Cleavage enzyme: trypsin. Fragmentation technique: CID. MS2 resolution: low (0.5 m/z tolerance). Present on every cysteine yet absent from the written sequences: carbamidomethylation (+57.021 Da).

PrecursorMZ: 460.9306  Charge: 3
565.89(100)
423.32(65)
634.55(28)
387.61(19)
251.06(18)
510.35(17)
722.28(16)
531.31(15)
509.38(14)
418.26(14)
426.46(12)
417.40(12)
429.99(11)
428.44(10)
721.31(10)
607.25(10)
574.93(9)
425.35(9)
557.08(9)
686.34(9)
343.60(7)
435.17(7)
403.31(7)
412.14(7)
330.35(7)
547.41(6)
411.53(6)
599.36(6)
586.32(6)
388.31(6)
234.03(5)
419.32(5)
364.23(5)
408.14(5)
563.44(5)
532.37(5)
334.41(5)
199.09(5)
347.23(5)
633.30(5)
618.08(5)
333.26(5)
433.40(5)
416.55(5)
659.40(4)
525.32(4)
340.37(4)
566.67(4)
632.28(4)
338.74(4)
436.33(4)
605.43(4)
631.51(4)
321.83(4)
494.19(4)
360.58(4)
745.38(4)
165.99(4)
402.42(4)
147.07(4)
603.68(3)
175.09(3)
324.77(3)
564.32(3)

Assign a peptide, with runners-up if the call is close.
IHINEDKISALK
Assignment confidence: firm
Runners-up: -

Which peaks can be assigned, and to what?
y10(2+) at 565.89 | y11(3+) at 423.32 | y11(2+) at 634.55 | y7(2+) at 387.61 | b2 at 251.06 | b6 at 722.28 | y5 at 531.31 | y9(2+) at 509.38 | y4 at 418.26 | b5 at 607.25 | y4+i at 419.32 | b3 at 364.23 | y5+i at 532.37 | y6 at 659.40 | y1 at 147.07

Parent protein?
Vacuolar protein sorting 13D (Vps13d, B1ART2, Mus musculus), residues 885 to 896 (shared; other genes: 2).

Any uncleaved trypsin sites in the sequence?
1 left uncut: after K7.

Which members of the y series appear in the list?
y1, y4, y5, y6, y7, y9, y10 and y11.